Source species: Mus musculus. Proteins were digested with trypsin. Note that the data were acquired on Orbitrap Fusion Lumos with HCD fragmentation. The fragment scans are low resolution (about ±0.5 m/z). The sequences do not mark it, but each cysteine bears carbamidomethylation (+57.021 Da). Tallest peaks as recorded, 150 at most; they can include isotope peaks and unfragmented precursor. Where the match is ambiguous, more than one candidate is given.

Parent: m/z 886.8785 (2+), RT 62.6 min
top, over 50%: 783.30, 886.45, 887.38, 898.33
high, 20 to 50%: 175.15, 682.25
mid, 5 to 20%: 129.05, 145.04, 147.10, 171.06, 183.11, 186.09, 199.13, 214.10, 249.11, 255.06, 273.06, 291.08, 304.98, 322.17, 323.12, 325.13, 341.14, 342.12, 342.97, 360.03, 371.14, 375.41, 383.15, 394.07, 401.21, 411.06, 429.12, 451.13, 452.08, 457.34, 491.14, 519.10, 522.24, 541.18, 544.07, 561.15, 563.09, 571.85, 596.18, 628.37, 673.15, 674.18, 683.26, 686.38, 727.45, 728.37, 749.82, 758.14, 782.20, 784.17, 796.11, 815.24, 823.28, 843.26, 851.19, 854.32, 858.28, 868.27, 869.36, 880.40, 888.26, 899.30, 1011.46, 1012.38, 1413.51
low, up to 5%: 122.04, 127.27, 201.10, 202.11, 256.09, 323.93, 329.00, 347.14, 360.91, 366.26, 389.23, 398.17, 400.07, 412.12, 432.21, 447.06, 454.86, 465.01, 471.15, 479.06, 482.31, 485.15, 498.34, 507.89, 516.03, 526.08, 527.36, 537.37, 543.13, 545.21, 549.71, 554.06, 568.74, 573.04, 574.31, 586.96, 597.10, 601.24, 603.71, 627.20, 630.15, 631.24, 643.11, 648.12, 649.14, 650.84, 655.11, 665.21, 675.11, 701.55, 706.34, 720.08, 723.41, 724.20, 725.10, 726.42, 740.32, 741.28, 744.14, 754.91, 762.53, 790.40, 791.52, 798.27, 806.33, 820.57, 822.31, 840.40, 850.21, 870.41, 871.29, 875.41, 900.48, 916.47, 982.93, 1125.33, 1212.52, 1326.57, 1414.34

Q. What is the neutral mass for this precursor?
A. Taking the proton mass 1.00728 off the m/z and then multiplying by 2 gives 1771.742 Da.

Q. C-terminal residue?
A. Arginine, i.e. R.

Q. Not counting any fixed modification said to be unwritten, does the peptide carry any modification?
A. None to report.

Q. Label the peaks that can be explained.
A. 147.10 a(2) | 175.15 y(1) | 214.10 b(3)-H2O | 322.17 y(2) | 342.12 b(4)-H2O | 360.03 b(4) | 360.91 b(4) isotope | 429.12 b(5)-H2O | 447.06 b(5) | 451.13 y(3) | 522.24 y(4) | 543.13 b(6)-H2O | 544.07 b(6)-NH3 | 561.15 b(6) | 630.15 b(7)-H2O | 631.24 b(7)-NH3 | 648.12 b(7) | 665.21 y(5)-NH3 | 682.25 y(5) | 683.26 y(5) isotope | 783.30 y(6) | 784.17 y(6) isotope | 858.28 b(9)-NH3 | 875.41 b(9) | 898.33 y(7) | 899.30 y(7) isotope | 1011.46 y(8) | 1012.38 y(8) isotope | 1125.33 y(9) | 1212.52 y(10) | 1326.57 y(11) | 1413.51 y(12) | 1414.34 y(12) isotope

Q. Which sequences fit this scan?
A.
- SSGQSNSNLDTCAEFR	99%

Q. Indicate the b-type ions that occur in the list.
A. b4, b5, b6, b7 and b9.

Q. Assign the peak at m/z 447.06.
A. m/z 447.06 represents b(5), namely the first 5 residues (SSGQS), charge 1+.